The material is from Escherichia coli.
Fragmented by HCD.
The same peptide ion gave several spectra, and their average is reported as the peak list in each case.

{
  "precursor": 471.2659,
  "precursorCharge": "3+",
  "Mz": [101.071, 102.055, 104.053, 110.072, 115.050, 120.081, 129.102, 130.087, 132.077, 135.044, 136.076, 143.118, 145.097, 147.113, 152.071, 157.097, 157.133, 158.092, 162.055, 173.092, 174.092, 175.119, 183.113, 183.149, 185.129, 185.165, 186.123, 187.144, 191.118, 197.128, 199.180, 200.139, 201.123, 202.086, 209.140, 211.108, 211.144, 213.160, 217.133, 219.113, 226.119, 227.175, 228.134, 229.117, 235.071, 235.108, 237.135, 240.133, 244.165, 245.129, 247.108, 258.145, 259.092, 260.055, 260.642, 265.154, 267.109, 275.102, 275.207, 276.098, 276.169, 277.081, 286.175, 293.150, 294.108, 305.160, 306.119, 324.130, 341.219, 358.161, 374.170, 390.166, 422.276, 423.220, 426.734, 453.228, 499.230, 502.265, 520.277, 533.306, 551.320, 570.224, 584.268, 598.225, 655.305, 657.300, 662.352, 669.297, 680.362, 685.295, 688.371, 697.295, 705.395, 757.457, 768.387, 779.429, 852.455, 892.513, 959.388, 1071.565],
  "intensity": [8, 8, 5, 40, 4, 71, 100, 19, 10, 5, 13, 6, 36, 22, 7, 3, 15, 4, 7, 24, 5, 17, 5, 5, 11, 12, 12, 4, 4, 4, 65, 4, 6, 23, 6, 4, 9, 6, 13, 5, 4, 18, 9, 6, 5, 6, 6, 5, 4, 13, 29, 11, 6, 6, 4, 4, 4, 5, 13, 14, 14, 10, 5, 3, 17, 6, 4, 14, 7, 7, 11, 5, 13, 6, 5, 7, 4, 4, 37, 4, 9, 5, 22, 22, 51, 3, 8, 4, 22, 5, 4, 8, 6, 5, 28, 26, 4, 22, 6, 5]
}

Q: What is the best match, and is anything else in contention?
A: LINY[Oxidation]LVEEFKK
Est. probability: 99%

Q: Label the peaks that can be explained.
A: {"147.113": "y1", "275.207": "y2", "422.276": "y3", "551.320": "y4", "680.362": "y5", "779.429": "y6", "892.513": "y7", "1071.565": "y8", "227.175": "b2", "341.219": "b3", "520.277": "b4", "129.102": "y1-H2O", "130.087": "y1-NH3", "533.306": "y4-H2O", "662.352": "y5-H2O", "502.265": "b4-H2O", "199.180": "a2", "358.161": "int. VEE", "102.055": "immonium E", "120.081": "immonium F", "136.076": "immonium Y"}